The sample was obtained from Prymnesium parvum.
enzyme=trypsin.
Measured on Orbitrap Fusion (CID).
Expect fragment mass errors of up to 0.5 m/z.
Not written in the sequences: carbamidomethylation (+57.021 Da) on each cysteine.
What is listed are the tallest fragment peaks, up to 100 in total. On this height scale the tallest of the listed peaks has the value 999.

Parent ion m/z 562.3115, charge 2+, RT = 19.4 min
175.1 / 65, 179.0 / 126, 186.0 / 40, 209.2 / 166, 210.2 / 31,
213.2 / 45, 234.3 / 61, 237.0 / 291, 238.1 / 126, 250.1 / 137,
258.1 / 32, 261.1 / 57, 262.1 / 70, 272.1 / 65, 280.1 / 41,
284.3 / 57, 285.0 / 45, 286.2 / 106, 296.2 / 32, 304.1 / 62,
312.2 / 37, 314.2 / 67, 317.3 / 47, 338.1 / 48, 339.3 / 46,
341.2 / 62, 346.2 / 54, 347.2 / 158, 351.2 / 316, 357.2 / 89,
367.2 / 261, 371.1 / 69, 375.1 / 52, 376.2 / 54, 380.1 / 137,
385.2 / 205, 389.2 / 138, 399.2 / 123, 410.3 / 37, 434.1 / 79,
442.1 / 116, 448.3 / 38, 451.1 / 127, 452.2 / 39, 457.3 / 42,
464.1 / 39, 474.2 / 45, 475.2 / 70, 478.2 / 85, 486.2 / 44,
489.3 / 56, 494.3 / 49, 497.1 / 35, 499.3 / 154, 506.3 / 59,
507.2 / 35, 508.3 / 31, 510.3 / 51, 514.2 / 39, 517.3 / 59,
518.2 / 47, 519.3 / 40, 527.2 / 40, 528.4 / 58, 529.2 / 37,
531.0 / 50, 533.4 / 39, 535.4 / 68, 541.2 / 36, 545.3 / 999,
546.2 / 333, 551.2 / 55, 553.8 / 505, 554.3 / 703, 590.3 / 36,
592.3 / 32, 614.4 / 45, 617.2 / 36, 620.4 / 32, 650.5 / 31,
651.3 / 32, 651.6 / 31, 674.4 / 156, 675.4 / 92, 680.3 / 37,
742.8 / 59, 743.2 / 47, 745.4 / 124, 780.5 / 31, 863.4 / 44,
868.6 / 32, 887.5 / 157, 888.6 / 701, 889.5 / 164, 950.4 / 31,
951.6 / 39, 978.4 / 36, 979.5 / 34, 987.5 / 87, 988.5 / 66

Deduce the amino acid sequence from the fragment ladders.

The precursor m/z of 562.3115 at charge 2+ translates to a neutral mass of 1122.608 Da.

Here is the y series, read from the C-terminus and starting from water plus a proton (19.018):
y2 261.1: +242.1 = a gap consistent with E + L/I, or K/Q + N
y3 375.1: +114.0 = N
y4 474.2: +99.1 = V
y5 545.3: +71.1 = A
y? 887.5: +342.2 = a gap consistent with R + W
The gap from the last y ion to the whole peptide (MH+) is 236.1, which corresponds to a gap consistent with H + V

Stepping through the b ions from the N-terminus, beginning from a proton (1.007):
b2 237.0: +236.0 = a gap consistent with H + V
b3 338.1: +101.1 = T
b4 451.1: +113.0 = L/I
b? 863.4: +412.3 = a gap, left open
MH+ minus water minus the last b ion: 242.2 = a gap consistent with E + L/I, or K/Q + N

Across the two ladders, b 451.1 to the complement of y 545.3: 128.2 = K/Q

That gives {236.0}TL(K/Q)AVN{242.1}; these steps do not settle the rest. Read L as L or I.

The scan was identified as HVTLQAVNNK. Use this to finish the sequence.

236.0 = HV (calculated 236.127)
242.1 = NK (calculated 242.138)
Its calculated mass is 1122.615 Da, and the precursor gives 1122.608.

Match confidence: confident, 99%
Fragment matches: y2 (261.1) | y3 (375.1) | y4 (474.2) | y5 (545.3) | y8 (887.5) | b2 (237.0) | b3 (338.1) | b4 (451.1) | b8 (863.4) | y3-H2O (357.2) | a2 (209.2) | precursor-NH3++ (554.3) | b4 M+1 (452.2) | y5 M+1 (546.2)